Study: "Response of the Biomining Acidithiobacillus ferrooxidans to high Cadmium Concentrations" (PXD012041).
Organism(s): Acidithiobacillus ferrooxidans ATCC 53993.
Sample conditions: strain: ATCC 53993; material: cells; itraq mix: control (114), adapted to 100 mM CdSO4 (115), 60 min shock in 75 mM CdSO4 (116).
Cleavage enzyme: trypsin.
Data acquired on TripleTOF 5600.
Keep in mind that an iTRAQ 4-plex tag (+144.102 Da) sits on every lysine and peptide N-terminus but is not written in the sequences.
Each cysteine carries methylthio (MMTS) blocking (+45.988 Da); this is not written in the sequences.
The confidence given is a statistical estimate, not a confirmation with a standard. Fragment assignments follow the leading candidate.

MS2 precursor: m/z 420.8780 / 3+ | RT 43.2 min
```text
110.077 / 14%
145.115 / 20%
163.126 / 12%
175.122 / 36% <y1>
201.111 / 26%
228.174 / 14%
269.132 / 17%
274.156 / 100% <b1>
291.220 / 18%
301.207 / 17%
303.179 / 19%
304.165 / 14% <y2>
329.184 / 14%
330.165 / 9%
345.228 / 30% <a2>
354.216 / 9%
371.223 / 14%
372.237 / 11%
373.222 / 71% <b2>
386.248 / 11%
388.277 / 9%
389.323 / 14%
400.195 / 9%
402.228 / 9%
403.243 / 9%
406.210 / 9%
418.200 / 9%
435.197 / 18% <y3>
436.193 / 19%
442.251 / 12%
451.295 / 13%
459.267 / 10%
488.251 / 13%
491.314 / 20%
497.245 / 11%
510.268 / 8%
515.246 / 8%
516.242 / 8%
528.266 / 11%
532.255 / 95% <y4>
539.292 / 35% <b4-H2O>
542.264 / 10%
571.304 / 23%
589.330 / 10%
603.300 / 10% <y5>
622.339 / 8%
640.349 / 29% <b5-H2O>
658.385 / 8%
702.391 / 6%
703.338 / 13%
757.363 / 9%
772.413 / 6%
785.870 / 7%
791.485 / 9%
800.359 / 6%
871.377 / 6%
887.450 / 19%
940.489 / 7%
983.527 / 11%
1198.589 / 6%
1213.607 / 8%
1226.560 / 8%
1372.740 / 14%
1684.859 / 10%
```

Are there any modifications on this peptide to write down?
The answer is no.

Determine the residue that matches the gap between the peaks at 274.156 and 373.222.
For a gap of 99.066, the match is valine (V), with residue mass 99.068.

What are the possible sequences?
EVPSTAPMER [firm, 99%]

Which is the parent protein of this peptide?
Uncharacterized protein (DN052_07110, A0A2W1KTW7), residues 12 to 21.

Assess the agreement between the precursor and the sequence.
From the calculated m/z, 420.8840, an error of -14.3 ppm follows.

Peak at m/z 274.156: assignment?
At m/z 274.156: b1, corresponding to the first residue (E), charge 1+.